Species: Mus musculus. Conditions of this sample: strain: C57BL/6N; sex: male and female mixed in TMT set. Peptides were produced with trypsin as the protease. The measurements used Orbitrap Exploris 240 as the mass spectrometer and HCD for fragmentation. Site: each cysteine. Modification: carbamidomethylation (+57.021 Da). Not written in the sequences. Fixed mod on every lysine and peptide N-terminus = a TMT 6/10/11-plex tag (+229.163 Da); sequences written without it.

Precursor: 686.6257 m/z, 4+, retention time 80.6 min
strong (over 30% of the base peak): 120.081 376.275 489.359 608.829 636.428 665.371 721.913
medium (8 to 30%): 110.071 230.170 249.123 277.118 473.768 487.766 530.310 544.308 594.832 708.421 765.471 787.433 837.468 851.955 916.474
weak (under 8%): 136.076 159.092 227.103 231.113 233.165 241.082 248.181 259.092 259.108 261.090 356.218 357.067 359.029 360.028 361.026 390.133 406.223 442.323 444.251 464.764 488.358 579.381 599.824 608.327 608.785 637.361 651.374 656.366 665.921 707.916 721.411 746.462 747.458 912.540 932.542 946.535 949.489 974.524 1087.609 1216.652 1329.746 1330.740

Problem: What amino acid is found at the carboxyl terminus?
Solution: Lysine (K)

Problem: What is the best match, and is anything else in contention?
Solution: VLHEEHIELLMEEFEFLK [almost certain]

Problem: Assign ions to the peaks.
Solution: 110.071 is imm(H) | 120.081 is imm(F) | 230.170 is cleaved tag | 241.082 is internal-EE-H2O | 249.123 is internal-EF-CO | 259.092 is internal-EE | 259.108 is internal-EF-H2O | 261.090 is internal-ME | 277.118 is internal-EF | 356.218 is internal-IEL | 376.275 is y1 | 390.133 is internal-MEE | 406.223 is b8^3 | 442.323 is b2 | 487.766 is b6^2 | 489.359 is y2 | 544.308 is b7^2 | 579.381 is b3 | 599.824 is b8-H2O^2 | 608.829 is b8^2 | 636.428 is y3 | 656.366 is b9-H2O^2 | 665.371 is b9^2 | 708.421 is b4 | 721.913 is b10^2 | 747.458 is y4-H2O | 765.471 is y4 | 787.433 is b11^2 | 837.468 is b5 | 851.955 is b12^2 | 912.540 is y5 | 916.474 is b13^2 | 946.535 is a6 | 974.524 is b6 | 1087.609 is b7 | 1216.652 is b8 | 1329.746 is b9 | 1330.740 is b9 isotope

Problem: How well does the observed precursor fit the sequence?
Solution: Calc. m/z 686.6250, error +1.0 ppm.

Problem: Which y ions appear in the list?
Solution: y1, y2, y3, y4 and y5.